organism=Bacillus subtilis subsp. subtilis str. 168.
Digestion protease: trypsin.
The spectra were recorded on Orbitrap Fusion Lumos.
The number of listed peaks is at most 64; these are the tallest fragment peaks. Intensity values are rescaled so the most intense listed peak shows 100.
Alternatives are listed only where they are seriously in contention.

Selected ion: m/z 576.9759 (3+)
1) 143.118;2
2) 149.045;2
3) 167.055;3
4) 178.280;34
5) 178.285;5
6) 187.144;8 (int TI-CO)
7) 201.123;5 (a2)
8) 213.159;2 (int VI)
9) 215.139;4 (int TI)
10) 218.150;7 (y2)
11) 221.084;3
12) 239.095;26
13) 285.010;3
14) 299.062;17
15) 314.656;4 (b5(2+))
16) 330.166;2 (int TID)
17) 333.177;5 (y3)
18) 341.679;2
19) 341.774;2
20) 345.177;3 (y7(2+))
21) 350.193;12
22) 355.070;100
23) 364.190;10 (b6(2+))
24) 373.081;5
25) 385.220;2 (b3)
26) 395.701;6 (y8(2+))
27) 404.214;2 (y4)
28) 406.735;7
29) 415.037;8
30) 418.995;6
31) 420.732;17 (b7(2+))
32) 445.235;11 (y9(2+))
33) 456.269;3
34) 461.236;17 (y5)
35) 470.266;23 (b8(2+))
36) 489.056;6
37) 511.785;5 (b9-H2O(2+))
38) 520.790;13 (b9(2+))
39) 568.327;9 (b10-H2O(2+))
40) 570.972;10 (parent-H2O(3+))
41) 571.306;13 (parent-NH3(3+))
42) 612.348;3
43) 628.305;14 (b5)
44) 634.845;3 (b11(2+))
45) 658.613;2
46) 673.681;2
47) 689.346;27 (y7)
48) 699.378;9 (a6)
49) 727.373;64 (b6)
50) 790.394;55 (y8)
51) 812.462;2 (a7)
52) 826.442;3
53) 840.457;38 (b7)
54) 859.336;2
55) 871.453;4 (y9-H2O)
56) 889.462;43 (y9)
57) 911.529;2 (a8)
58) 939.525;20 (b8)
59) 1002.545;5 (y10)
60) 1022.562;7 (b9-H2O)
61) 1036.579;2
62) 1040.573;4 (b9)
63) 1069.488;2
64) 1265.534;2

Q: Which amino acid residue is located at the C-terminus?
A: The residue is lysine (K).

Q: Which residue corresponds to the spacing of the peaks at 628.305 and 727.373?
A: Gap 99.068: valine (V), residue mass 99.068.

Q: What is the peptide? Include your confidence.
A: DLRDQVIVTIDGADAK
Confidence: 99%

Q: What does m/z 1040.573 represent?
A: mz=1040.573; ion=b9; description=the first 9 residues (DLRDQVIVT), charge 1+

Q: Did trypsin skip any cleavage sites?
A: No cut occurred after R3, so the count is 1.

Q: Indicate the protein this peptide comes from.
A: Ribonuclease R (rnr, O32231), residues 250 to 265.